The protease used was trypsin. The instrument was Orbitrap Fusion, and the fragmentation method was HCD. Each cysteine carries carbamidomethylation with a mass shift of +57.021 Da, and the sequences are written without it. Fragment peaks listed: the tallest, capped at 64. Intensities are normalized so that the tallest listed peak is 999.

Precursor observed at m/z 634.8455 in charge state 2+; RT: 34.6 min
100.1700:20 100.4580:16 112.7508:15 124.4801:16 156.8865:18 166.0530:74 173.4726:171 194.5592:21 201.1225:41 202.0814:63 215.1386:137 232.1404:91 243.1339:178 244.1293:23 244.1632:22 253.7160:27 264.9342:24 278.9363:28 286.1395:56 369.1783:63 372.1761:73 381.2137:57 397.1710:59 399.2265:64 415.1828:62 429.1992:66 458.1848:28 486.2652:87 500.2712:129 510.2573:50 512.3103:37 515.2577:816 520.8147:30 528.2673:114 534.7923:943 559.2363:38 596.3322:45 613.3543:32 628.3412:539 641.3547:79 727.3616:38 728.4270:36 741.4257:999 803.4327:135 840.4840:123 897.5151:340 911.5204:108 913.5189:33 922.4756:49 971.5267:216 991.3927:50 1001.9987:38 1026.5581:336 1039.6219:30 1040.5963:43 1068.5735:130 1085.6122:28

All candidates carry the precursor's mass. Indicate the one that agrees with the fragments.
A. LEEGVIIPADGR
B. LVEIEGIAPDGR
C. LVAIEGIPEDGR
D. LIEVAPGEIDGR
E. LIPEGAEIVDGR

Selected: A, LEEGVIIPADGR.

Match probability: 99%
Assigned peaks: y(7)+ (741.4257); y(5)+ (515.2577); y(6)+ (628.3412); y(9)+ (897.5151); y(10)+ (1026.5581); b(2)+ (243.1339); a(2)+ (215.1386); a(5)+ (500.2712); b(5)+ (528.2673); y(2)+ (232.1404); b(6)+ (641.3547); b(3)+ (372.1761); b(4)+ (429.1992); internal EGVI (399.2265); internal EEGV (415.1828); internal EGV (286.1395); b(5)-H2O+ (510.2573); a(6)+ (613.3543)